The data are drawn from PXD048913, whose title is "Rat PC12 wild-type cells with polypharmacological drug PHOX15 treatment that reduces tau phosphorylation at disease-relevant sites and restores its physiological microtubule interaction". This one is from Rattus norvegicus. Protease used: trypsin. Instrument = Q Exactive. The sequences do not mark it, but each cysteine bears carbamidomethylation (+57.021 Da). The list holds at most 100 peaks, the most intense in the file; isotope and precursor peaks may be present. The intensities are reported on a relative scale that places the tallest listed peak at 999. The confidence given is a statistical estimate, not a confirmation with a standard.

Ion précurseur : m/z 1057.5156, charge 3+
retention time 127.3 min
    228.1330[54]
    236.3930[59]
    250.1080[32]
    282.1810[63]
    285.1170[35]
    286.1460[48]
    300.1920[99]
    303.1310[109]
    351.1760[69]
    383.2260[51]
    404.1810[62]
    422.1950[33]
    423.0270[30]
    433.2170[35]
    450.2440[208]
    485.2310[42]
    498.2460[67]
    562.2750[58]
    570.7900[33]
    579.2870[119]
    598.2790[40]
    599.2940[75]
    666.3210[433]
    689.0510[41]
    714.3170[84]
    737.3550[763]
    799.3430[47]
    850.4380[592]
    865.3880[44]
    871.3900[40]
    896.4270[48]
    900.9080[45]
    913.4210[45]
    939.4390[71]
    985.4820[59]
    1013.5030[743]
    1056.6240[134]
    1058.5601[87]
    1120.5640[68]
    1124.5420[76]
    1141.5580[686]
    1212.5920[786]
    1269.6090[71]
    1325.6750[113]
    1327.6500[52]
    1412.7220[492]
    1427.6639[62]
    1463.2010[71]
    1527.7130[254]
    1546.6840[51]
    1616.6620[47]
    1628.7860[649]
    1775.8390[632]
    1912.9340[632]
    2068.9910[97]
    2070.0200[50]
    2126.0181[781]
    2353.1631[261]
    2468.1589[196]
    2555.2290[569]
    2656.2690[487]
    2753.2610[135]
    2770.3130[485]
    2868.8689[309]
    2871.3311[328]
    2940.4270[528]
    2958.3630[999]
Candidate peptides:
1. VLSTNTSDNIGGVHFTDSLAQYLASEFQR, 0.99
Elemental formula: C138H212N38O48 | Monoisotopic mass: 3169.5316 Da | Intensity explained: 89% | Cleavages seen: 22 of 28 | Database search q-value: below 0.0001 | Taxon: Rattus norvegicus | Precursor neutral mass: 3169.525 Da | Order not fixed by the main ion series: V1-L2, N9-I10, G12-V13, T16-D17, F27-R29
Peak identities: 2958.3630: y27 | 1212.5920: y10 | 2126.0181: y19 | 737.3550: y6 | 1013.5030: y8 | 1141.5580: y9 | 1628.7860: y14 | 1775.8390: y15 | 1912.9340: y16 | 850.4380: y7 | 2555.2290: y23 | 2940.4270: y27-H2O | 1412.7220: y12 | 2656.2690: y24 | 2770.3130: y25 | 666.3210: y5 | 2871.3311: y26 | 2353.1631: y21 | 1527.7130: y28-NH3++ | 450.2440: y3 | 2468.1589: y22 | 2753.2610: y25-NH3 | 579.2870: y4 | 1325.6750: y11 | 303.1310: STN internal | 300.1920: b3 | 2068.9910: y18 | 1124.5420: y9-NH3 | 599.2940: b6-NH3 | 1269.6090: y23-NH3++ | 351.1760: GGVH internal | 498.2460: b5-NH3 | 282.1810: b3-H2O | 1427.6639: y26-NH3++ | 562.2750: y9-H2O++ | 228.1330: NI internal | 383.2260: b4-H2O | 286.1460: y2-NH3 | 598.2790: y10-NH3++ | 871.3900: b17-NH3++ | 285.1170: STN-H2O internal | 433.2170: y3-NH3